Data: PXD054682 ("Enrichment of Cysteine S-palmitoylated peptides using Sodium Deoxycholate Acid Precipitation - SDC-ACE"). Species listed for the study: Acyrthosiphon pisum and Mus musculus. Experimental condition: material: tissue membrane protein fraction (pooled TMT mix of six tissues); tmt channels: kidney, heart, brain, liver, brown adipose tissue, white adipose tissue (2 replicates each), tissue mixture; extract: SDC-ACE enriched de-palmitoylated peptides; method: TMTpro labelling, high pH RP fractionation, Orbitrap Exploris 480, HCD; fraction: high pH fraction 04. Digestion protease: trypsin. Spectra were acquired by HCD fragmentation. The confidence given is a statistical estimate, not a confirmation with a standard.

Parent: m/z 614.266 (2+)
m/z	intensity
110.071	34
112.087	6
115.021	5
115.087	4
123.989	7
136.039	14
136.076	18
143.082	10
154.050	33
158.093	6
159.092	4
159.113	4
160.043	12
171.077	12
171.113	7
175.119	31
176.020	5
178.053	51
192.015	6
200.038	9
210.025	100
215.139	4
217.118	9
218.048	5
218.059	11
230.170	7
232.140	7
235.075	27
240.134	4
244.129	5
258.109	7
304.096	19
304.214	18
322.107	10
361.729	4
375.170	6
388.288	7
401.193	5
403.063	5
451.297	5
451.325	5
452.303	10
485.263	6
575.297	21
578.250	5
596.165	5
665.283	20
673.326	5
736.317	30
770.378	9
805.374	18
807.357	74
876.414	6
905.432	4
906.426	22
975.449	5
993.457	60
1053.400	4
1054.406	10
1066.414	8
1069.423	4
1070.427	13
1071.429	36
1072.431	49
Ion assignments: 175.119 -> y1, 232.140 -> y2, 578.250 -> y4, 665.283 -> y5, 736.317 -> y6, 807.357 -> y7, 906.426 -> y8, 993.457 -> y9, 235.075 -> b2, 322.107 -> b3, 158.093 -> y1-NH3, 401.193 -> y3-NH3, 975.449 -> y9-H2O, 171.077 -> b2-CH4SO, 258.109 -> b3-CH4SO, 304.096 -> b3-H2O, 112.087 -> immonium R-NH3, 159.092 -> immonium W
Peptide candidates:
#1 SM[Oxidation]SVAASC[Carbamidomethyl]WGR, 0.99
Calculated mass: 1226.5172 Da
Intensity explained: 36%
Bond coverage: 8 of 10
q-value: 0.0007
Precursor neutral mass: 1226.517 Da